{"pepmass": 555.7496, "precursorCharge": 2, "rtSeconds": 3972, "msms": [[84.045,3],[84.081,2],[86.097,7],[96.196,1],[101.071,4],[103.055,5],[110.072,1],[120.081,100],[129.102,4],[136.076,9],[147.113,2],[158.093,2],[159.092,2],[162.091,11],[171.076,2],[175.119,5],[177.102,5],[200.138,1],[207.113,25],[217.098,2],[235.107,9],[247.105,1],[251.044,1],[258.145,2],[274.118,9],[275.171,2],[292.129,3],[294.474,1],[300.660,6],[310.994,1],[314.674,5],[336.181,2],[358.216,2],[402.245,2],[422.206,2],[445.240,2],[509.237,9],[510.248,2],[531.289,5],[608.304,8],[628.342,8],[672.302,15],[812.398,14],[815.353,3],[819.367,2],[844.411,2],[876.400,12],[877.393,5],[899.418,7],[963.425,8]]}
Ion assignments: 147.113 = y1+ +K; 275.171 = y2+ +Q; 422.206 = y3+ +M(ox); 509.237 = y4+ +S; 672.302 = y5+ +Y; 819.367 = y6+ +F; 963.425 = y8+ +SG; 235.107 = b2+ +FS; 292.129 = b3+ +G; 129.102 = y1-H2O+; 258.145 = y2-NH3+; 445.240 = y4-CH4SO+; 608.304 = y5-CH4SO+; 812.398 = y7-CH4SO+; 899.418 = y8-CH4SO+; 217.098 = b2-H2O+; 274.118 = b3-H2O+; 207.113 = a2+; 84.045 = Q-NH3 immonium; 84.081 = K-NH3 immonium; 101.071 = Q immonium; 120.081 = F immonium; 136.076 = Y immonium
Peptide call: FSGFYSM(ox)QK (secure, 99%)
PTMs: oxidation on M7
Formula: C51H71N11O15S
Calculated mass: 1109.4852 Da
Precursor error: -0.5 ppm
Source protein: Cysteine-rich motor neuron 1 protein (CRIM1, Q9NZV1)
Taxon: Homo sapiens
Residues the ladder does not order: none

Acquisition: The biological material was derived from Homo sapiens. The digest was prepared with trypsin. Ions fragmented via HCD.